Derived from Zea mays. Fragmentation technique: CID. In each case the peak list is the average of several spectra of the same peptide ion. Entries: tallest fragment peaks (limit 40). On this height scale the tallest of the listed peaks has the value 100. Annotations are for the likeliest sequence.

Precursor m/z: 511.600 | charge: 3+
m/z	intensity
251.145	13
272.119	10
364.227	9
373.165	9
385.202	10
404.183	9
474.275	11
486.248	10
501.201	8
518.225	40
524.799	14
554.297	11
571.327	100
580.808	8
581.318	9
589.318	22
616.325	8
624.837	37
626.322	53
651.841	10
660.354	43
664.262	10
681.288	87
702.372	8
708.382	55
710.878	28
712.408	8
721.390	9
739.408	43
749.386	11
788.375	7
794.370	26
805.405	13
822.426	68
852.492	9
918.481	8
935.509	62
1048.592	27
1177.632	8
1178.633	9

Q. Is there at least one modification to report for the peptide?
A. No, none to report.

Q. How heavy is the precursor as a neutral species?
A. From (m/z − 1.00728) × 3 we get 1531.778 Da.

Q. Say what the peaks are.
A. 404.183 y(3) +NDR, 518.225 y(4) +N, 681.288 y(5) +Y, 794.370 y(6) +L, 251.145 b(2) +HI, 364.227 b(3) +I, 626.322 b(5) +FD, 739.408 b(6) +I, 852.492 b(7) +L, 501.201 y(4)-17, 664.262 y(5)-17, 721.390 b(6)-18

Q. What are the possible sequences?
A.
  HIIFDILYNNDR, almost certain

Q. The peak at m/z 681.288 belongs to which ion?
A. The ion y(5) gives the peak at m/z 681.288; it corresponds to the last 5 residues (YNNDR), charge 1+.

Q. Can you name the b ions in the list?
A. b2, b3, b5, b6 and b7.

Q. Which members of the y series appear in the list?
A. y3, y4, y5 and y6.